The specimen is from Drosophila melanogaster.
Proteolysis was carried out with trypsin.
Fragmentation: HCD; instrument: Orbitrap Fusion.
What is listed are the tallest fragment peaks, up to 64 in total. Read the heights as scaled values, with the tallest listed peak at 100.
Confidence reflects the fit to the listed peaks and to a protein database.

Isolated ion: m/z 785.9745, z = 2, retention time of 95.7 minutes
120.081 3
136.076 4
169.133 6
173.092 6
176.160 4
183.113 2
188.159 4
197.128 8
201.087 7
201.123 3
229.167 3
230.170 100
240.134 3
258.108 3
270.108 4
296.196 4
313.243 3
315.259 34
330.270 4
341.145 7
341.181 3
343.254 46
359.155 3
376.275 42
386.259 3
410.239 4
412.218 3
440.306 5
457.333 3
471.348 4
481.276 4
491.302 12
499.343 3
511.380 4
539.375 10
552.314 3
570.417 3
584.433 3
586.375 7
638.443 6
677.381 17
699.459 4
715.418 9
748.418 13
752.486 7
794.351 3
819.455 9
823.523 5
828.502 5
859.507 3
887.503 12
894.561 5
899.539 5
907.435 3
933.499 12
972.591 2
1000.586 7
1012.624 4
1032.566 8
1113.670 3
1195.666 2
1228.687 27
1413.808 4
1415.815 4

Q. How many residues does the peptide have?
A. 10 amino acid residues.

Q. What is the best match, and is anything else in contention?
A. {"(+229.16)-LPVVNAAWDK(+229.16)": "confident"}

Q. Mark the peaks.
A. 169.133 is internal PV-CO | 197.128 is internal PV | 230.170 is whole tag | 296.196 is internal PVV | 315.259 is a1 | 343.254 is b1 | 376.275 is y1 | 410.239 is internal PVVN | 440.306 is b2 | 481.276 is internal PVVNA | 491.302 is y2 | 511.380 is a3 | 539.375 is b3 | 552.314 is internal PVVNAA | 638.443 is b4 | 677.381 is y3 | 748.418 is y4 | 752.486 is b5 | 819.455 is y5 | 823.523 is b6 | 894.561 is b7 | 933.499 is y6 | 1032.566 is y7 | 1195.666 is b9 | 1228.687 is y9

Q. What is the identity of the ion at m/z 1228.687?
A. m/z 1228.687 is y9: the last 9 residues (PVVNAAWDK), charge 1+.

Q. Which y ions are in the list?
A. y1, y2, y3, y4, y5, y6, y7 and y9.